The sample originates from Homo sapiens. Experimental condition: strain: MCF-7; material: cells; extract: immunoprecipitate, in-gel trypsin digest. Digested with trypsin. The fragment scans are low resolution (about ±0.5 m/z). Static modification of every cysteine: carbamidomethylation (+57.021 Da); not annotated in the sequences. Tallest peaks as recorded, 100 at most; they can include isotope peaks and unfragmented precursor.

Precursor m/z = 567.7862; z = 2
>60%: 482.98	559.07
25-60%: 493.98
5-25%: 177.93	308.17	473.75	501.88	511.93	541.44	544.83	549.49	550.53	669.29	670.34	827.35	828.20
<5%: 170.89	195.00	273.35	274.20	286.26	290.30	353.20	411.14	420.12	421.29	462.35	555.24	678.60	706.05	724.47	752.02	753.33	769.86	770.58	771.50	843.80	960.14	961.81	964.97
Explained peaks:
y2 274.20
y3 411.14
y5 669.29
y7 827.35
y8^2 482.98
b3 308.17
b7 724.47
y6-NH3 753.33
y8-H2O^2 473.75
prec-H2O^2 559.07
y7 isotope 828.20
Best match: LGHGTEEHVR
Estimated probability: 99%
Elemental formula: C47H75N17O16 | Calculated monoisotopic mass: 1133.5578 Da | Precursor error: +0.1 ppm | Bonds covered: 5 of 9 | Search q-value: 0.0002 | From protein: E3 ubiquitin-protein ligase HERC2 (HERC2, O95714) | Organism: Homo sapiens | Order not shown by the fragments: L1-G2, G4-T5, V9-R10